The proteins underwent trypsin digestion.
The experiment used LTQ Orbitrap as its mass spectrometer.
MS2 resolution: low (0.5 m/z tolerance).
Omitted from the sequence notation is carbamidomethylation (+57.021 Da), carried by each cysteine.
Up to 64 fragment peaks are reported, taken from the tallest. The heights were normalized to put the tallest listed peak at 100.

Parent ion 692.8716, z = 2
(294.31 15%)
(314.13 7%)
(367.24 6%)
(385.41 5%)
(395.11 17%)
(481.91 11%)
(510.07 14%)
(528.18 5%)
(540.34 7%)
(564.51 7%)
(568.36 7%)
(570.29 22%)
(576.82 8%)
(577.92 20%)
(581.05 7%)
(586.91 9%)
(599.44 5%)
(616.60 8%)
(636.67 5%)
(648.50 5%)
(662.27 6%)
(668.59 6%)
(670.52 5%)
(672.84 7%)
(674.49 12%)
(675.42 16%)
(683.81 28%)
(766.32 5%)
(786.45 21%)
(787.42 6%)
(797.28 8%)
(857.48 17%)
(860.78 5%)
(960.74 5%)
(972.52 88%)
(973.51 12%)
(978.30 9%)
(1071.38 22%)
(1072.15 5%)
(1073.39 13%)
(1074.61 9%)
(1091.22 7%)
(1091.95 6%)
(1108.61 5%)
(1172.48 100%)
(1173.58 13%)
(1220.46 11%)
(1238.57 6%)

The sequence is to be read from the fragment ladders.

With m/z 692.8716 and charge 2+, the precursor has a neutral mass of 1383.729 Da.

The y ladder begins at 19.018 (water plus a proton) and is read from the C-terminus:
y2 294.31: +275.29 = possibly C(+57.02) + D, or F + K/Q, or K/Q + M(+15.99) (order not shown)
y4 570.29: +275.98 = possibly E + F, or E + M(+15.99), or L/I + Y (order not shown)
y6 786.45: +216.16 = possibly D + T, or E + S (order not shown)
y7 857.48: +71.03 = A
y8 972.52: +115.04 = D
y9 1071.38: +98.86 = V
y10 1172.48: +101.10 = T
What remains between the final y ion and the whole peptide (MH+)? 212.26 = possibly D + P, or L/I + V (order not shown)

Starting from a proton (1.007), the b series reads from the N-terminus:
b? 314.13: +313.12 = an unassigned stretch
b? 528.18: +214.05 = possibly D + V, or L/I + T (order not shown)
b? 599.44: +71.26 = A
b? 978.30: +378.86 = an unassigned stretch
b? 1238.57: +260.27 = possibly E + M, or F + L/I, or L/I + M(+15.99), or P + Y (order not shown)
What remains between the final b ion and the whole peptide (MH+, less water)? 128.16 = K/Q

Between the cleavages of b 978.30 and y 570.29, by the precursor mass: 162.85 = Y
Between the cleavages of b 978.30 and y 294.31, by the precursor mass: 113.13 = L/I
Between the cleavages of b 1238.57 and y 294.31, by the precursor mass: 147.14 = F

Together the steps give <212.26>TVDA<216.16>YLF(K/Q), with each open stretch written as its mass. L stands for leucine or isoleucine, which have the same mass.

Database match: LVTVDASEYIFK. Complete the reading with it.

212.26 Da is LV, whose residues add up to 212.152.
216.16 Da is SE, whose residues add up to 216.075.
Total: 1383.729 Da calculated, 1383.729 Da from the precursor.

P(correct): 99%
Ions assigned: {"y2": 294.31, "b3": 314.13, "b4-H2O": 395.11, "b5": 528.18, "y4": 570.29, "y10-H2O++": 577.92, "y10++": 586.91, "b6": 599.44, "prec-H2O++": 683.81, "y6": 786.45, "b8-H2O": 797.28, "y7": 857.48, "y8": 972.52, "y8 M+1": 973.51, "b9": 978.30, "y9": 1071.38, "b10-H2O": 1073.39, "y10": 1172.48, "y10 M+1": 1173.58, "b11-H2O": 1220.46, "b11": 1238.57}